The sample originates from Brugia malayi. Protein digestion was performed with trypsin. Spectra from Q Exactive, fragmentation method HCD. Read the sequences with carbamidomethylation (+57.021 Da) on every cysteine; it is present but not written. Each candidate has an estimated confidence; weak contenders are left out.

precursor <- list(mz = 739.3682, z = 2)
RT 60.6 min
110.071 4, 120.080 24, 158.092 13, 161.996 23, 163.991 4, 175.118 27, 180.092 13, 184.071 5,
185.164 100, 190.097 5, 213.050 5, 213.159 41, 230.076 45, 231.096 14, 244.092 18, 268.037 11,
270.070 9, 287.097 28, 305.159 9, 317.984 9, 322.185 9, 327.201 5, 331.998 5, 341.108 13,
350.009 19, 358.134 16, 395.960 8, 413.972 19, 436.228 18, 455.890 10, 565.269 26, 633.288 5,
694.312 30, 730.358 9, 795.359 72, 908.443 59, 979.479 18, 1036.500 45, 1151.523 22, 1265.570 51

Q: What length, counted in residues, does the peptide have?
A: 13 amino acid residues.

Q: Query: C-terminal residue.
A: The residue is arginine (R).

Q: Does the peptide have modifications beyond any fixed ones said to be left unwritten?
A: No, none to report.

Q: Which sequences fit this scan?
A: LVNDGALTEENFR
Probability: 99%

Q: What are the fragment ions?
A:
120.080: imm(F)
158.092: y1-NH3+
175.118: y1+
185.164: a2+
213.159: b2+
230.076: int ND
231.096: int TE
244.092: int EN
287.097: int NDG
305.159: y2-NH3+
322.185: y2+
327.201: b3+
358.134: int NDGA
436.228: y3+
565.269: y4+
633.288: y11++
694.312: y5+
730.358: precursor-H2O++
795.359: y6+
908.443: y7+
979.479: y8+
1036.500: y9+
1151.523: y10+
1265.570: y11+